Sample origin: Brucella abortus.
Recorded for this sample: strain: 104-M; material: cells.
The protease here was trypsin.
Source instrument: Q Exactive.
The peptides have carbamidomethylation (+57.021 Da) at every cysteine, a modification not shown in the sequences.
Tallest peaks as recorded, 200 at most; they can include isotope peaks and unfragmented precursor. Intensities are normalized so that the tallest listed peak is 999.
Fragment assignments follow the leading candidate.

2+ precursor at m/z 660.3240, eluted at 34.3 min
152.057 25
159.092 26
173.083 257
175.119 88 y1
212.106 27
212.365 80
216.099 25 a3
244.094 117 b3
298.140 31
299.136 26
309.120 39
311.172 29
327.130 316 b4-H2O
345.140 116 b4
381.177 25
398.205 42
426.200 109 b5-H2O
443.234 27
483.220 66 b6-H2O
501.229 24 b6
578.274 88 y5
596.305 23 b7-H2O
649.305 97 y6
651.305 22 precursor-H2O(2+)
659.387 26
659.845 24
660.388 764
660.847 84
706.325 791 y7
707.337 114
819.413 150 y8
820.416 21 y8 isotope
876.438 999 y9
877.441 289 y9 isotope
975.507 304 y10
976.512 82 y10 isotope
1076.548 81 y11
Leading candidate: DGATVGIGAGQMSR
How sure: firm
Other possibilities: none found
Modifications: none
Theoretical neutral mass: 1318.6299 Da
Mass error: +2.6 ppm
Explained intensity: 70%
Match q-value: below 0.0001
Protein: Bifunctional purine biosynthesis protein PurH (purH, Q57B71)
Position in protein: 439-452
Order not shown by the fragments: D1-A3, G10-S13